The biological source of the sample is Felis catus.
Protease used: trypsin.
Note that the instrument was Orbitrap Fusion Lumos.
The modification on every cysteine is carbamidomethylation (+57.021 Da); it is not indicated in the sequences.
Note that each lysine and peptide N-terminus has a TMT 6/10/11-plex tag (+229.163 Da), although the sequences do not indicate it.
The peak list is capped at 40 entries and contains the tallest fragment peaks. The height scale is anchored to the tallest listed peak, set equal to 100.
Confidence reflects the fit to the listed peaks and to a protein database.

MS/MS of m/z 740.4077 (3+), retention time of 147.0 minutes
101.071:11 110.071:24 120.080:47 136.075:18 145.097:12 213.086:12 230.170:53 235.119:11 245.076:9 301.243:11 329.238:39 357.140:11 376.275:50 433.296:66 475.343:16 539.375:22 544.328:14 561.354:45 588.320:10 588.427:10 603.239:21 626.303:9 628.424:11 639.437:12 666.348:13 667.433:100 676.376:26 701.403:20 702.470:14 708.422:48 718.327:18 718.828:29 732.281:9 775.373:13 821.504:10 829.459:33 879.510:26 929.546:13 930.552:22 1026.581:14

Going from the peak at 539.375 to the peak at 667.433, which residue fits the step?
gap=128.058; residue=glutamine (Q); residue mass=128.059

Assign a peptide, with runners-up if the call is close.
VPLQPDFQDELFQGK [99%]

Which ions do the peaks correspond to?
101.071: immonium Q
120.080: immonium F
213.086: internal-PD
230.170: tag ion
245.076: internal-DE
301.243: a1
329.238: b1
376.275: y1
433.296: y2
539.375: b3
544.328: y3-NH3
561.354: y3
588.320: y8-H2O^2+
603.239: internal-PDFQD
639.437: a4
667.433: b4
708.422: y4
732.281: internal-PDFQDE
821.504: y5
879.510: b6
1026.581: b7